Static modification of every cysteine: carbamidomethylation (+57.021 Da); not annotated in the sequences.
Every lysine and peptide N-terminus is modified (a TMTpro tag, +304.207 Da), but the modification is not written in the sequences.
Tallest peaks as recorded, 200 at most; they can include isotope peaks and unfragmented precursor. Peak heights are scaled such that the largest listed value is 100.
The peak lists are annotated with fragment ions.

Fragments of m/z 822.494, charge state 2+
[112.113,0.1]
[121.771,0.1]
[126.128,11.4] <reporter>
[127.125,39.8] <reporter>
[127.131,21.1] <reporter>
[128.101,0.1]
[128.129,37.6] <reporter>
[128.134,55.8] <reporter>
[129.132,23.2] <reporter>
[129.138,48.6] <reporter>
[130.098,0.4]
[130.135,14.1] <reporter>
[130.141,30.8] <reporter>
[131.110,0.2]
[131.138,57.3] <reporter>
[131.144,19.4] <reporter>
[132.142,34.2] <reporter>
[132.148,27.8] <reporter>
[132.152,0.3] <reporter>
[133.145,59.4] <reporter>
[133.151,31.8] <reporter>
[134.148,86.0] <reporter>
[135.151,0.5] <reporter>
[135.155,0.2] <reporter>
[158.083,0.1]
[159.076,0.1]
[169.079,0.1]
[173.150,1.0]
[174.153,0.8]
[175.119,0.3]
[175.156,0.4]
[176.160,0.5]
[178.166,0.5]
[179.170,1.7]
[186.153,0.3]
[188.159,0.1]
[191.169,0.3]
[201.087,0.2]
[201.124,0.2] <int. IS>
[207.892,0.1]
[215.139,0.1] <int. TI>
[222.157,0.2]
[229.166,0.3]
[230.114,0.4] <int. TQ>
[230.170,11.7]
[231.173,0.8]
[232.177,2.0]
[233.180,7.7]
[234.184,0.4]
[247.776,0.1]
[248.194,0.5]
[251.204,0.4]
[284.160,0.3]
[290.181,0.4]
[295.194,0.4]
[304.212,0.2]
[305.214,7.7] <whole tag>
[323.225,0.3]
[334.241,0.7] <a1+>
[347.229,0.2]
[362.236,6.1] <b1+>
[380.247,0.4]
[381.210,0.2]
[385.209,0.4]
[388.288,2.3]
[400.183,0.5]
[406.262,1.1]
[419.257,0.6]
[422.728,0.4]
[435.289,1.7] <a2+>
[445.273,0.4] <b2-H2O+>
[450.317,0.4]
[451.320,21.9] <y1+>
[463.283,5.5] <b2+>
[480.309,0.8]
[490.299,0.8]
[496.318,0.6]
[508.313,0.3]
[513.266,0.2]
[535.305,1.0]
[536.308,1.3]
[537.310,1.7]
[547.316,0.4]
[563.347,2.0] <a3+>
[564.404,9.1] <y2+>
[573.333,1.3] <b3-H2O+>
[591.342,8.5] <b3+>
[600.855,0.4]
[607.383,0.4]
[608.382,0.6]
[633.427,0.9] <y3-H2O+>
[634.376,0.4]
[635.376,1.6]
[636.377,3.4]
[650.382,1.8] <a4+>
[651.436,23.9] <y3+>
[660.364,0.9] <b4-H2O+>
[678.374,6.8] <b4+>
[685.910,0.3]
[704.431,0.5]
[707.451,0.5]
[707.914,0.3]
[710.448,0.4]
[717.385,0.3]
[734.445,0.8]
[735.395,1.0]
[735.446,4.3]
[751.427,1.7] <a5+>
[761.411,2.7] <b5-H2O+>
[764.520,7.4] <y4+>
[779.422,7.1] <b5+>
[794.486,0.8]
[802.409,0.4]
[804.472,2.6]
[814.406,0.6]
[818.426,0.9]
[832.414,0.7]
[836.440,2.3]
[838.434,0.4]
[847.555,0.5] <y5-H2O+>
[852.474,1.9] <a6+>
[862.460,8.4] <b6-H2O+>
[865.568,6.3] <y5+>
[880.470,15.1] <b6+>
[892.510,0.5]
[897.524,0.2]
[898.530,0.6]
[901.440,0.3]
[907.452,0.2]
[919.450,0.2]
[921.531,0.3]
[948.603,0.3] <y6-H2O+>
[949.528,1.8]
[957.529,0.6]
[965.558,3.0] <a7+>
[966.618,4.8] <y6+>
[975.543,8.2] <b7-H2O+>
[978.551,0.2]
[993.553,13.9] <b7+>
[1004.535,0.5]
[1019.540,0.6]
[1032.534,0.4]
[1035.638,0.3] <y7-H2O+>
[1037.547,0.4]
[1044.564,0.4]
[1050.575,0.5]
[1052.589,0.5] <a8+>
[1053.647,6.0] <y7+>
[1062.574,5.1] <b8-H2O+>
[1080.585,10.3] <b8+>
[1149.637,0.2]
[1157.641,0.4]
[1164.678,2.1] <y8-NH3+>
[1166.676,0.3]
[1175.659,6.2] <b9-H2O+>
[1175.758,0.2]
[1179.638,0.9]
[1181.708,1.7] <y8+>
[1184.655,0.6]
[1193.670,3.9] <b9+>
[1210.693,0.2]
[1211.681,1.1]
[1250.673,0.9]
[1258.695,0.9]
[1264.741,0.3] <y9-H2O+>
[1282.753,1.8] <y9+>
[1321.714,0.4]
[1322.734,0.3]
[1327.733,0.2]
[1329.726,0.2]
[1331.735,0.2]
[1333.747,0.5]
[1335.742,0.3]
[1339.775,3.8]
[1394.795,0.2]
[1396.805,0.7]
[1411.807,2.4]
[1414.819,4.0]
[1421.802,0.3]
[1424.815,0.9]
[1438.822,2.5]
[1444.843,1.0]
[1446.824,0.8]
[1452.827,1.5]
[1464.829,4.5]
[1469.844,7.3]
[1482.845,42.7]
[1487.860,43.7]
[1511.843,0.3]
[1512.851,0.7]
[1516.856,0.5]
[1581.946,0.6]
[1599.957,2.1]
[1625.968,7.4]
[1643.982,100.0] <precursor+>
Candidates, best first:
1. GTQSTTISLK: confident
Elemental formula: C59[13C]14H128N14[15N]4O23; Matched intensity: 81%; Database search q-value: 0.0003; Protein: Alpha-2-macroglobulin (LOC103057914, A0A9F5J5F3); Organism: Python bivittatus; Precursor neutral mass: 1642.973 Da

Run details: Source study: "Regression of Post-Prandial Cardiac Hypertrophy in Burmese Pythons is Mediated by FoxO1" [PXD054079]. Biological source: Python bivittatus. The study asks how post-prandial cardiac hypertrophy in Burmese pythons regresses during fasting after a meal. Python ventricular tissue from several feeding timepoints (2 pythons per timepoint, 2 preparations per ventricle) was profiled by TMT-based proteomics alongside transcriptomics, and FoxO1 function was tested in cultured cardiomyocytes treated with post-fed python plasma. Recorded for this sample: material: heart ventricle tissue; mixed: pooled feeding timepoints (TMT multiplex). Digestion protease: trypsin. Acquisition instrument: Q Exactive HF-X. Peaks come from MaxQuant's processed lists, in which most multiply charged fragments are given as 1+.